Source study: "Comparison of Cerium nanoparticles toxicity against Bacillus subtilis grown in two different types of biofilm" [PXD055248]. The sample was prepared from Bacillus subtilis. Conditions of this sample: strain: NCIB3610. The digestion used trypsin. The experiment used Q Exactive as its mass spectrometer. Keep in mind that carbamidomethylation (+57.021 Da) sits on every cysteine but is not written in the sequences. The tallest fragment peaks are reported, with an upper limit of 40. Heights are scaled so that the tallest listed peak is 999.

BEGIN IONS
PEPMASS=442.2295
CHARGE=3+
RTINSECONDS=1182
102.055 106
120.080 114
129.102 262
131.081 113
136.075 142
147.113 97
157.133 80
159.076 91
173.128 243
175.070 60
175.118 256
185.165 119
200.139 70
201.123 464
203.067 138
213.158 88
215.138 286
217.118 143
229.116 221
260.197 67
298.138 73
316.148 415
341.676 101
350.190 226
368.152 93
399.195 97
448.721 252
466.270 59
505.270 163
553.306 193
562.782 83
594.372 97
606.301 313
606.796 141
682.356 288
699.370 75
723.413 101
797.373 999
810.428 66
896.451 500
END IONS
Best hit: ISDLVDESYKR
Assignment confidence: 0.99
Theoretical neutral mass: 1323.6670 Da
Error: -0.3 ppm
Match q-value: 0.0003
From protein: Glutamyl-tRNA(Gln) amidotransferase subunit A (gatA, O06491)
Protein positions: 22-32
Protein's organism: Bacillus subtilis
Marked peaks: imm E (102.06); imm Y (136.08); a2 (173.13); SD-CO internal (175.07); y1 (175.12); LV-CO internal (185.17); b2 (201.12); SD internal (203.07); LV internal (213.16); DL internal (229.12); b3-H2O (298.14); b3 (316.15); y5++ (341.68); y6++ (399.20); y7++ (448.72); y3 (466.27); y8++ (505.27); y4 (553.31); y9++ (562.78); y10++ (606.30); y5 (682.36); y6 (797.37); y7 (896.45)